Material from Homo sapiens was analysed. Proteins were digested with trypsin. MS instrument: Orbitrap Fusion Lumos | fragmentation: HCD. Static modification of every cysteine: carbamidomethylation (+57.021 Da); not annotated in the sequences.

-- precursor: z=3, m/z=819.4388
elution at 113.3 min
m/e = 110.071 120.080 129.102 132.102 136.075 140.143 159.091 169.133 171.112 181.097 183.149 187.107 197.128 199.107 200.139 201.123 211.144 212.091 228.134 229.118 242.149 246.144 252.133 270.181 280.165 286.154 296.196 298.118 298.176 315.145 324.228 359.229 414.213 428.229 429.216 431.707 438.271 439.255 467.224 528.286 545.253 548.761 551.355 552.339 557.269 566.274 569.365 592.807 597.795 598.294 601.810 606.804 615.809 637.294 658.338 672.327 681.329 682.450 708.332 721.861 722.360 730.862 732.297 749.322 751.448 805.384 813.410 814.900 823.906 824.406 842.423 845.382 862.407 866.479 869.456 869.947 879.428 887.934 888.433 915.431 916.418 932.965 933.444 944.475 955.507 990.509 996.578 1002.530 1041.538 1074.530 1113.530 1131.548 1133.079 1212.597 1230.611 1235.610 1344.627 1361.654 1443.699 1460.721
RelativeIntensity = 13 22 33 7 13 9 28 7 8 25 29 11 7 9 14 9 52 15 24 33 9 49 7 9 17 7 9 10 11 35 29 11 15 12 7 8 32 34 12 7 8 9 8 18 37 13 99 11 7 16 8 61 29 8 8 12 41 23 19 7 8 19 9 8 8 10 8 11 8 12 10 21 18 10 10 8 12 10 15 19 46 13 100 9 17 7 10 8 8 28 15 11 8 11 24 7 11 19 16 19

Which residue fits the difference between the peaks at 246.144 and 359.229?
Delta = 113.085; match: leucine or isoleucine (L/I) (residue mass 113.084).

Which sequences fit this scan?
1. QPHQEELAPTVMVWQIPLLNI | secure

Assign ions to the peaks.
Imm-H = 110.071 | y1 = 132.102 | Imm-W = 159.091 | internal PT-CO = 171.112 | internal PT-H2O = 181.097 | internal IP-CO = 183.149 | internal PT = 199.107 | internal TV = 201.123 | internal IP = 211.144 | y2-H2O = 228.134 | y2-NH3 = 229.118 | internal QI = 242.149 | y2 = 246.144 | internal PTV-H2O = 280.165 | internal VW = 286.154 | internal PTV = 298.176 | internal WQ = 315.145 | internal IPL = 324.228 | y3 = 359.229 | internal VWQ = 414.213 | internal WQI = 428.229 | internal PTVM = 429.216 | b7^2+ = 431.707 | internal PLLN = 438.271 | b8^2+ = 467.224 | internal PTVMV = 528.286 | internal MVWQ = 545.253 | y5-NH3 = 552.339 | b10-H2O^2+ = 557.269 | b10^2+ = 566.274 | y5 = 569.365 | b11-H2O^2+ = 606.804 | b11^2+ = 615.809 | b12-H2O^2+ = 672.327 | b12^2+ = 681.329 | y6 = 682.450 | b13-H2O^2+ = 721.861 | b13-H2O^2+ iso1 = 722.360 | b13^2+ = 730.862 | b6-NH3 = 732.297 | b6 = 749.322 | b14-H2O^2+ = 814.900 | b14^2+ = 823.906 | b14^2+ iso1 = 824.406 | b7-NH3 = 845.382 | b7 = 862.407 | b15-NH3^2+ = 879.428 | b15^2+ = 887.934 | b15^2+ iso1 = 888.433 | b8-H2O = 915.431 | b8-NH3 = 916.418 | b8 = 933.444 | b16^2+ = 944.475 | b10-H2O = 1113.530 | b10 = 1131.548 | b11-H2O = 1212.597 | b11 = 1230.611 | b12-NH3 = 1344.627 | b12 = 1361.654 | b13-NH3 = 1443.699 | b13 = 1460.721